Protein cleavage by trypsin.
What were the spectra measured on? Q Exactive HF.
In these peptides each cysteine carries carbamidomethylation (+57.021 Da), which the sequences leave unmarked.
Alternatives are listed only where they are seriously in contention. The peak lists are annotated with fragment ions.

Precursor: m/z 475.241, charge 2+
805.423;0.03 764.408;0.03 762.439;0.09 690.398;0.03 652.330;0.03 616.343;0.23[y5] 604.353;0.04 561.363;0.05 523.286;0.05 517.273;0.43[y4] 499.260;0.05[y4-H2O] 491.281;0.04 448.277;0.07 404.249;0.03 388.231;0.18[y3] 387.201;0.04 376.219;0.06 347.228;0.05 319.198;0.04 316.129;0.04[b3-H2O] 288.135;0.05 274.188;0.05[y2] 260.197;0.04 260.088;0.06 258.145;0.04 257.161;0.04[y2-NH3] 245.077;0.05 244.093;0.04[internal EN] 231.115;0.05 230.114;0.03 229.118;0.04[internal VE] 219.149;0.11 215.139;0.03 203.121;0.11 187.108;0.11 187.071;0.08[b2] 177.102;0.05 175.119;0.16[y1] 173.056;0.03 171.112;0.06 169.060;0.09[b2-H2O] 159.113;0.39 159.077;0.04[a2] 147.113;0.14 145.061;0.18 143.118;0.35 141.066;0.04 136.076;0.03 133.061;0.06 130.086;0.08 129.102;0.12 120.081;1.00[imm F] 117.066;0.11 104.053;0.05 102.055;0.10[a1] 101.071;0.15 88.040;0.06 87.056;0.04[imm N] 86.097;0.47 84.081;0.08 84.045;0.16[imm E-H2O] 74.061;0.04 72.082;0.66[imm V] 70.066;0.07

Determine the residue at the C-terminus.
R = arginine.

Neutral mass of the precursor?
948.467 Da, the result of (m/z minus 1.00728) times 2.

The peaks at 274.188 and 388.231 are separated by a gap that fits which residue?
The spacing comes out at 114.043. That corresponds to asparagine (N), residue mass 114.043.

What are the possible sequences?
EGFVENVR
Certainty: 99%
Not ruled out: n/a
Looks chimeric with: SGDELTSLK (2+), giving 145.061: b2, 147.113: y1, 260.088: b3, 260.197: y2, 347.228: y3, 448.277: y4, 561.363: y5